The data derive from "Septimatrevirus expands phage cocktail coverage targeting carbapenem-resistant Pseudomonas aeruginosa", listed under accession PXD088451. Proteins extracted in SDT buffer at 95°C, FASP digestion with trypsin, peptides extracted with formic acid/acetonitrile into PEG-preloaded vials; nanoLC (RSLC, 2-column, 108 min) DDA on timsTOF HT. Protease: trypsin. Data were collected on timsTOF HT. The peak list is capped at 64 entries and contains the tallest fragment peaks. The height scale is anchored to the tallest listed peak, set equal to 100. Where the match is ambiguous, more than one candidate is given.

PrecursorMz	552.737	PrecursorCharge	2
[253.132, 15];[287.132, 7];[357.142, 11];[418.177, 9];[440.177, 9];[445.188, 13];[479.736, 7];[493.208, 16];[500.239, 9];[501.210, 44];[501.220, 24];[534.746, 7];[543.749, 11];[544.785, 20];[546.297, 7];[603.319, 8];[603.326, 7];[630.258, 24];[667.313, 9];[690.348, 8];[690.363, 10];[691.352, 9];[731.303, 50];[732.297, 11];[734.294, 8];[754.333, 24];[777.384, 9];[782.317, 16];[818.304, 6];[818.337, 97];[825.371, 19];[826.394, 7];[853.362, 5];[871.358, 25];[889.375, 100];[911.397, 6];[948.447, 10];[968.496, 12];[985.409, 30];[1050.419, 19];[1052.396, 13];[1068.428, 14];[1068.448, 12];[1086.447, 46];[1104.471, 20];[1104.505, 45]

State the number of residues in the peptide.
10 amino acid residues.

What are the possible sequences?
TNASTEM(ox)TPH 98%

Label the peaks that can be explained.
253.132  y2
287.132  b3
357.142  b4-NH3
445.188  y8 2+
493.208  y9-H2O 2+
501.210  y4
630.258  y5
731.303  y6
754.333  y7-CH4SO
818.337  y7
825.371  y8-CH4SO
871.358  y8-H2O
889.375  y8
985.409  y9-H2O
1104.471  precursor

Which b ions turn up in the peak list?
b3.

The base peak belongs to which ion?
mz=889.375; ion=y8; description=the last 8 residues (ASTEMTPH), charge 1+

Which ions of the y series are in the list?
y2, y4, y5, y6, y7 and y8.

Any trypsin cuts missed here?
There are none.